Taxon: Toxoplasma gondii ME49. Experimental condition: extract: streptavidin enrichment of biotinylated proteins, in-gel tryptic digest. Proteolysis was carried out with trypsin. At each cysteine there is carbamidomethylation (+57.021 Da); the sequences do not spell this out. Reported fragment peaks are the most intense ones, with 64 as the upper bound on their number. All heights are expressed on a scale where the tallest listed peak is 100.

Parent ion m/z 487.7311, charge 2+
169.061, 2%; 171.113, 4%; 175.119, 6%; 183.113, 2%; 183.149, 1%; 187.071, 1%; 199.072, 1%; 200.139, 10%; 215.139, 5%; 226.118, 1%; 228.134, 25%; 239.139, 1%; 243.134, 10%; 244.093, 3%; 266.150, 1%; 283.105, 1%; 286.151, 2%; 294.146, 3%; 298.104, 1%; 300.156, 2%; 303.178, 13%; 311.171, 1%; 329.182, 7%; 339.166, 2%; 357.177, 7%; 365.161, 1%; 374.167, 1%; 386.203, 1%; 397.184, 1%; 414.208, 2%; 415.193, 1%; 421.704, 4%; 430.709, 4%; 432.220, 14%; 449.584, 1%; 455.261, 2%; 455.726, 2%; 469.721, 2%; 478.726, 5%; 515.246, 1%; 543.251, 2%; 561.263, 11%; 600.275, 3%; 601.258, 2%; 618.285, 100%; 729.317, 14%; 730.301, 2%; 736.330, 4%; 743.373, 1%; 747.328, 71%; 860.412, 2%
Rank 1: GGLEGEEQR
Reliability: 0.99
PTMs: none
Mass error: +1.2 ppm
Cleavages seen: 7 of 8
Protein match: Ribosomal protein RPS20 (RPS20, A0A125YYM8)
Position in protein: 122-130
Measured neutral mass: 973.448 Da
Residues whose order the peaks leave open: none
Annotated peaks:
- 618.285: y5
- 747.328: y6
- 228.134: b3
- 729.317: y6-H2O
- 432.220: y3
- 303.178: y2
- 561.263: y4
- 243.134: int(LE)
- 200.139: a3
- 329.182: a4
- 357.177: b4
- 175.119: y1
- 478.726: p-H2O++
- 215.139: int(LE-CO)
- 430.709: y7++
- 171.113: int(GL)
- 421.704: y7-H2O++
- 600.275: y5-H2O
- 601.258: y5-NH3
- 860.412: y7
- 414.208: y3-H2O
- 543.251: y4-H2O
- 169.061: int(EG-H2O)
- 339.166: b4-H2O
- 286.151: y2-NH3
- 730.301: y6-NH3
- 300.156: int(GLE)
- 365.161: y6-H2O++
- 187.071: int(EG)
- 415.193: y3-NH3
- 374.167: y6++